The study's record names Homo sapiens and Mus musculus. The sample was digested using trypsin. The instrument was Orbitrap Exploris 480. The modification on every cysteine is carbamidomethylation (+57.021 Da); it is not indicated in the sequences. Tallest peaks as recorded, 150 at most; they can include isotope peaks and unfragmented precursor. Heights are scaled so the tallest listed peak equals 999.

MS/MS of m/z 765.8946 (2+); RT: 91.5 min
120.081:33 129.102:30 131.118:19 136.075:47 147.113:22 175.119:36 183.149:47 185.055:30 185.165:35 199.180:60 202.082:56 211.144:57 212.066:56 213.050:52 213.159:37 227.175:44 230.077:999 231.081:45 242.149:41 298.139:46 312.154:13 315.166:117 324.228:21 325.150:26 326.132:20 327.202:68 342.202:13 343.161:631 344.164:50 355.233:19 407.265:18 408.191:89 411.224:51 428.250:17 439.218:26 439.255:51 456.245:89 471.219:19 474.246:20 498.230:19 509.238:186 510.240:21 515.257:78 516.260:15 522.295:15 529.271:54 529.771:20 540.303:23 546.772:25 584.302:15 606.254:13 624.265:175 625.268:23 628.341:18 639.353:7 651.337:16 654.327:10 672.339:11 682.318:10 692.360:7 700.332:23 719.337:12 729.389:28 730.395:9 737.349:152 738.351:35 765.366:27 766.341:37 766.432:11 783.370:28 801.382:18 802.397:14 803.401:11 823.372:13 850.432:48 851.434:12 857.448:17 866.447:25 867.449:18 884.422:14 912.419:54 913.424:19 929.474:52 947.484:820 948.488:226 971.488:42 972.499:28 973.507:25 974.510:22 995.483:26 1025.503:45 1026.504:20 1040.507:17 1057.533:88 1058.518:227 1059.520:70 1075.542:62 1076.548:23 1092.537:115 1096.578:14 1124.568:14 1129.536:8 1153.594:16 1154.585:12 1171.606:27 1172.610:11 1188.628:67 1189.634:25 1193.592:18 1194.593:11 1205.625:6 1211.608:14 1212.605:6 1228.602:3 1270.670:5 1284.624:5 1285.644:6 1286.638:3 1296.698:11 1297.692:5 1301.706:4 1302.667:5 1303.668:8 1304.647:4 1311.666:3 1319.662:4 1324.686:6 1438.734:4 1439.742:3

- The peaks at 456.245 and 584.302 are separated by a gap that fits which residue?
  It works out to 128.057, which fits glutamine (Q) (residue mass 128.059).

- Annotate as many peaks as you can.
  129.102 y1-H2O
147.113 y1
183.149 PI-CO internal
199.180 LL-CO internal
202.082 a2
211.144 PI internal
212.066 b2-H2O
213.050 b2-NH3
227.175 LL internal
230.077 b2
231.081 b2 M+1
242.149 LQ internal
315.166 a3
324.228 PII internal
325.150 b3-H2O
326.132 b3-NH3
342.202 IID internal
343.161 b3
344.164 b3 M+1
355.233 LLQ internal
408.191 y3
428.250 a4
439.218 b4-NH3
439.255 PIID internal
456.245 b4
474.246 y8²⁺
509.238 y4
510.240 y4 M+1
529.271 y9-H2O²⁺
529.771 y9-H2O²⁺ M+1
540.303 PIIDT internal
584.302 b5
606.254 y5-H2O
624.265 y5
625.268 y5 M+1
700.332 PIIDTC internal
719.337 y6-H2O
737.349 y6
738.351 y6 M+1
850.432 y7
851.434 y7 M+1
929.474 y8-H2O
947.484 y8
948.488 y8 M+1
1057.533 y9-H2O
1058.518 y9-NH3
1059.520 y9-NH3 M+1
1075.542 y9
1076.548 y9 M+1
1171.606 y10-NH3
1172.610 y10-NH3 M+1
1188.628 y10
1189.634 y10 M+1
1301.706 y11

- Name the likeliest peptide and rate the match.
  DNLLQPIIDTCTK
Estimated confidence: 99%

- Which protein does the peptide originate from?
  Calcium homeostasis endoplasmic reticulum protein (CHERP, Q8IWX8, Homo sapiens), residues 158 to 170 (other genes whose proteins hold it: 1).

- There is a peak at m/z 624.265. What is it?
  At m/z 624.265: y5, corresponding to the last 5 residues (DTCTK), charge 1+.

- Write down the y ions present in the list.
  y1, y3, y4, y5, y6, y7, y8, y9, y10 and y11.

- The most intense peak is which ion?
  The ion observed at m/z 230.077 is b2. It represents the first 2 residues (DN), charge 1+.